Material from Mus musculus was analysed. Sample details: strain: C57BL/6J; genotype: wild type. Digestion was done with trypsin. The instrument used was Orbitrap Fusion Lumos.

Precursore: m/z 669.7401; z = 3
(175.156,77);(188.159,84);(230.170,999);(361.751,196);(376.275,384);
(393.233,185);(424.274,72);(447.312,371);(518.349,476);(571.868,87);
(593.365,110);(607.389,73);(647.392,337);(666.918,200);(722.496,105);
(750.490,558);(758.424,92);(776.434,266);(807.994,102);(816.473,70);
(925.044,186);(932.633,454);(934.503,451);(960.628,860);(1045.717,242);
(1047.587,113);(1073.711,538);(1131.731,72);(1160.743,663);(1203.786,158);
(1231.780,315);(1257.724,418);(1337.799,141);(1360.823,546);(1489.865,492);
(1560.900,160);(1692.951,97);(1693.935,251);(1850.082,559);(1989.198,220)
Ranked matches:
* (tmt)-YK(tmt)PLLSAEEAAK(tmt), probability 99%
Formula: C84[13C]12H158N17[15N]3O25
Monoisotopic mass: 2006.2021 Da
Bonds covered: 11 of 11
Protein's organism: Mus musculus
Specificity: one end was not made by the enzyme
Residues the ladder does not order: none
Peak labels: 376.28 = y1 +K(tmt), 447.31 = y2 +A, 518.35 = y3 +A, 647.39 = y4 +E, 776.43 = y5 +E, 934.50 = y7 +SA, 1047.59 = y8 +L, 1257.72 = y10 +PL, 807.99 = y11++ +K(tmt), 393.23 = b1 +(tmt)-Y, 750.49 = b2 +K(tmt), 424.27 = b3++ +P, 960.63 = b4 +L, 1073.71 = b5 +L, 1160.74 = b6 +S, 1231.78 = b7 +A, 1360.82 = b8 +E, 1489.87 = b9 +E, 1560.90 = b10 +A, 816.47 = b11++ +A, 758.42 = y5-H2O, 571.87 = b6-H2O++, 607.39 = b7-H2O++, 722.50 = a2, 932.63 = a4, 1045.72 = a5, 1203.79 = a7, 230.17 = cleaved tag